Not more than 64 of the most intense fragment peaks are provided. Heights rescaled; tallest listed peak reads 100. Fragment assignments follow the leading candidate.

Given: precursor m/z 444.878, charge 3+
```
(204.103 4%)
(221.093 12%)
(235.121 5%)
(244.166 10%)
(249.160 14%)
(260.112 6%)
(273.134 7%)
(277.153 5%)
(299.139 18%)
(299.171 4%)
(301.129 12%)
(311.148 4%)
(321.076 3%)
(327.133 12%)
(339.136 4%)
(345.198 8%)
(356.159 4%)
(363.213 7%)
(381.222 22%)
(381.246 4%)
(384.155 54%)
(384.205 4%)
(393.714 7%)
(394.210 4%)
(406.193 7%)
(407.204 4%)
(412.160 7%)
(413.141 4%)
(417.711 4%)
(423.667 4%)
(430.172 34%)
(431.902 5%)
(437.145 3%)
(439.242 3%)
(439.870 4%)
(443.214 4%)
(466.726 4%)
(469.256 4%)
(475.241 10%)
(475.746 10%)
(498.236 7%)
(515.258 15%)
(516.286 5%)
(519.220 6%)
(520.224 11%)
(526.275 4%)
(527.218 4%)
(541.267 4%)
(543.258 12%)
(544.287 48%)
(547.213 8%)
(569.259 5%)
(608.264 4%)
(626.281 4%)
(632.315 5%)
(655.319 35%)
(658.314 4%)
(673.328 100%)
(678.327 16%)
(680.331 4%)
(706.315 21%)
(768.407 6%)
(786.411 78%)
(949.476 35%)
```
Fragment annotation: y5 at 673.328; y6 at 786.411; b3 at 384.155; y4 at 544.287; y5-H2O at 655.319; y7 at 949.476; internal EYH at 430.172; y3 at 381.222; internal YY-CO at 299.139; internal YI-CO at 249.160; internal YH at 301.129; internal IEYH at 543.258; b2 at 221.093; internal YY at 327.133; y7++ 13C at 475.746; y2 at 244.166; y7++ at 475.241; b4 at 547.213; internal YIE at 406.193; internal EYH-H2O at 412.160; y3-H2O at 363.213; internal YH-CO at 273.134; y6++ at 393.714; y6-H2O at 768.407; a4 at 519.220; internal YYIE at 569.259; internal YI at 277.153; y7-NH3++ at 466.726; a3 at 356.159; y4-H2O at 526.275
Peptide: YGYYIEYHPK, probability 99%
Mods: none | Theoretical neutral mass: 1331.6186 Da | Intensity explained: 76% | Order not shown by the fragments: Y1-G2, P9-K10

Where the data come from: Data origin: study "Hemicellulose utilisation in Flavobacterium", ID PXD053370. The sample was prepared from Flavobacterium sp. F52. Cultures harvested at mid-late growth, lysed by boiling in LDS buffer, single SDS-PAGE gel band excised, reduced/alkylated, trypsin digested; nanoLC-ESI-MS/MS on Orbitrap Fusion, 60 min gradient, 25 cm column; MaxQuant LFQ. Conditions of this sample: material: whole cells; medium: minimal A medium with glucose. Digestion of the proteins employed trypsin. Acquired on Orbitrap Fusion.